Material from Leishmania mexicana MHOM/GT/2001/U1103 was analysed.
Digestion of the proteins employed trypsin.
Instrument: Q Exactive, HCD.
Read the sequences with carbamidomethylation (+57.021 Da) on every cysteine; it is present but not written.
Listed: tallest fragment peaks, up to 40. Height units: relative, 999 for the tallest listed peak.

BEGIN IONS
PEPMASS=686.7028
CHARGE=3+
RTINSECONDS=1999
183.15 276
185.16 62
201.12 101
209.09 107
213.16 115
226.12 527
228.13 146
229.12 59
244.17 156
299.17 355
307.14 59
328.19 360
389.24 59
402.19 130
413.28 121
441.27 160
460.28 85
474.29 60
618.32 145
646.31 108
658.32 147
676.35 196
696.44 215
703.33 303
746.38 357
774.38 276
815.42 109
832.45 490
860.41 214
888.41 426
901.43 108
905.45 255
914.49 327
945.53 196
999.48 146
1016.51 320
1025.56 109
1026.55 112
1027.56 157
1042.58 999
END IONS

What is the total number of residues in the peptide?
It has 19 residues.

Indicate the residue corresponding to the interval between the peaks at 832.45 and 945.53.
They sit 113.08 apart, and that matches leucine or isoleucine (L/I) (residue mass 113.08).

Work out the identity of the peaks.
676.35 -> y5; 832.45 -> y7; 945.53 -> y8; 1042.58 -> y9; 402.19 -> b4; 646.31 -> b6; 703.33 -> b7; 774.38 -> b8; 888.41 -> b9; 1016.51 -> b10; 815.42 -> y7-NH3; 1025.56 -> y9-NH3; 999.48 -> b10-NH3; 618.32 -> a6; 746.38 -> a8; 228.13 -> int. VQ

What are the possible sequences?
RGMGPFGANKPIGVQMNRK
Estimated probability: 99%

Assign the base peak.
The peak at m/z 1042.58 belongs to y9, i.e. the last 9 residues (PIGVQMNRK), charge 1+.